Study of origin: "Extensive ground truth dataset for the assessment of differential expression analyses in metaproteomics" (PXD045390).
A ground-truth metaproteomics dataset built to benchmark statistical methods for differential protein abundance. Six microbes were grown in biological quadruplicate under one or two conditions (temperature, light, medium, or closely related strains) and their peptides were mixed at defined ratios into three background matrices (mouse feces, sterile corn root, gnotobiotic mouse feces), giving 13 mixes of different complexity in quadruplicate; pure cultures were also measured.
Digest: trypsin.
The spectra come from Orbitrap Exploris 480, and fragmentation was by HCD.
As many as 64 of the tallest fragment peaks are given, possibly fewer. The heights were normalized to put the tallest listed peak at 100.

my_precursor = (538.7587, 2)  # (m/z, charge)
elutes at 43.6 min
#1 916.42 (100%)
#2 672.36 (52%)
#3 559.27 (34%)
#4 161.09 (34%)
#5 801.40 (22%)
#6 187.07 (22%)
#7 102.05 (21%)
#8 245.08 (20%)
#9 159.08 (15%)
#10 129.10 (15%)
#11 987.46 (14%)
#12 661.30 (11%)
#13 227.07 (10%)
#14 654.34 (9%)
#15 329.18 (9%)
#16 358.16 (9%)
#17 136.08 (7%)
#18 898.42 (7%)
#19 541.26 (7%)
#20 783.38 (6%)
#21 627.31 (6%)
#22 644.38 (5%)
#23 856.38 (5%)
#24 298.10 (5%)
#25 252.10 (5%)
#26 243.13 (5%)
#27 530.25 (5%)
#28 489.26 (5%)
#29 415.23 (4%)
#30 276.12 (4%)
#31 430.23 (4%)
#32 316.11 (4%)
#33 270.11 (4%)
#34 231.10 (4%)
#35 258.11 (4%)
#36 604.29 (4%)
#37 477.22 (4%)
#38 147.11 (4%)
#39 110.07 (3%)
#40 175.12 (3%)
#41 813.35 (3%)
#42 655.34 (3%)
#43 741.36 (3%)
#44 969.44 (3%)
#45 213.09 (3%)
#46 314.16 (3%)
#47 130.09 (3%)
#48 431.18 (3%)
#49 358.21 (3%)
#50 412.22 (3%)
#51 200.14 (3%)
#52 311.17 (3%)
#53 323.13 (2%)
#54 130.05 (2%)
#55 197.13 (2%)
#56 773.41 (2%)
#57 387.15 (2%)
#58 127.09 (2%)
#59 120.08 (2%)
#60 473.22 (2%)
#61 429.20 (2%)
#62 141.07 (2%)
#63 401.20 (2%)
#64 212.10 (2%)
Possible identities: {"KAETEIEDAA": 0.99}
PTMs: none; Molecular formula: C44H73N11O20; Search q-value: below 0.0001; Neutral mass: 1075.503 Da; Order not fixed by the main ion series: K1-A2
Matched peaks: {"102.05": "E immonium", "159.08": "int DA-CO", "161.09": "y(2)", "187.07": "int DA", "200.14": "b(2)", "213.09": "int ET-H2O", "227.07": "int ED-H2O", "231.10": "int ET", "243.13": "int EI", "245.08": "int ED", "258.11": "y(3)-H2O", "276.12": "y(3)", "298.10": "int EDA-H2O", "311.17": "b(3)-H2O", "316.11": "int EDA", "329.18": "b(3)", "358.16": "int IED", "387.15": "y(4)-H2O", "401.20": "b(7)++", "412.22": "b(4)-H2O", "429.20": "int IEDA", "430.23": "b(4)", "431.18": "int AETE", "473.22": "int ETEI", "541.26": "b(5)-H2O", "559.27": "b(5)", "654.34": "b(6)-H2O", "655.34": "b(6)-NH3", "672.36": "b(6)", "773.41": "a(7)", "783.38": "b(7)-H2O", "801.40": "b(7)", "898.42": "b(8)-H2O", "916.42": "b(8)", "969.44": "b(9)-H2O", "987.46": "b(9)"}